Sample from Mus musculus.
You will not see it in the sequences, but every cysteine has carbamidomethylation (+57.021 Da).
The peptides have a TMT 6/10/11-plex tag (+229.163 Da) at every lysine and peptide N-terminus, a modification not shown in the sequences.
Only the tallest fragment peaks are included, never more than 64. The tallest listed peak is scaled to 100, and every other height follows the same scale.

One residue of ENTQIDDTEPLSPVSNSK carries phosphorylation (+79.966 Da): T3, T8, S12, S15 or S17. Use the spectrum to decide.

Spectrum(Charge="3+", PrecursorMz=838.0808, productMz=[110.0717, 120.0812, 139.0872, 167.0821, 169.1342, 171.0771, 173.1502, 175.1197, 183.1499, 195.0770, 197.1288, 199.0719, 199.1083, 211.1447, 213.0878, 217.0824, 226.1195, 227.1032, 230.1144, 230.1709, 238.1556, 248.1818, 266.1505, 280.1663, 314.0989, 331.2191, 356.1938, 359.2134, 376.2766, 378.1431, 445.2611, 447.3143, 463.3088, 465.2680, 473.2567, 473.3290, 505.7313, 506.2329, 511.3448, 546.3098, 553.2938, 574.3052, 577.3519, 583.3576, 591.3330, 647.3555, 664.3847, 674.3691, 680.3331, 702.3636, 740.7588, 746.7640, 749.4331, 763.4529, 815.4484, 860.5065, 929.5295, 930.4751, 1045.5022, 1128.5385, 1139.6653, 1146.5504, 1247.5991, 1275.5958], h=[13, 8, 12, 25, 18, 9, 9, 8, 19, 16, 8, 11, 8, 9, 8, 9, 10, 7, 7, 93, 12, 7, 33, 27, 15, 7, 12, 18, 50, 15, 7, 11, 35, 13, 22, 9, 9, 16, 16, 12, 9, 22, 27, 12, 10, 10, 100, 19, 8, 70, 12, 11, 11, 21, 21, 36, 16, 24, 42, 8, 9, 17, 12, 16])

S12 accounts for y4 at 664.3847, y5 at 763.4529 and y6 at 860.5065, which S15 cannot do. The evidence from b8 at 1146.5504 and b9 at 1275.5958 fits S12 and not T8. ion(s): y2 at 463.3088, y4 at 664.3847 and y6 at 860.5065 | fits: S12 | does not fit: S17. It sits on S12: ENTQIDDTEPLS(+79.97)PVSNSK.

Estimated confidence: 99%
Marked peaks:
| m/z | ion |
|---|---|
| 376.2766 | y1 |
| 463.3088 | y2 |
| 577.3519 | y3 |
| 664.3847 | y4 |
| 763.4529 | y5 |
| 860.5065 | y6 |
| 359.2134 | b1 |
| 473.2567 | b2 |
| 574.3052 | b3 |
| 702.3636 | b4 |
| 815.4484 | b5 |
| 930.4751 | b6 |
| 1045.5022 | b7 |
| 1146.5504 | b8 |
| 1275.5958 | b9 |
| 647.3555 | y4-NH3 |
| 929.5295 | y7-H3PO4 |
| 465.2680 | y7-H3PO4++ |
| 1139.6653 | y9-H3PO4 |
| 1128.5385 | b8-H2O |
| 331.2191 | a1 |
| 445.2611 | a2 |
| 546.3098 | a3 |
| 674.3691 | a4 |
| 1247.5991 | a9 |
| 169.1342 | int PV-CO |
| 183.1499 | int PL-CO |
| 197.1288 | int PV |
| 199.0719 | int DT-H2O |
| 199.1083 | int EP-CO |
| 211.1447 | int PL |
| 217.0824 | int DT |
| 227.1032 | int EP |
| 230.1144 | int TQ |
| 378.1431 | int PLS(+79.97) |
| 230.1709 | intact tag |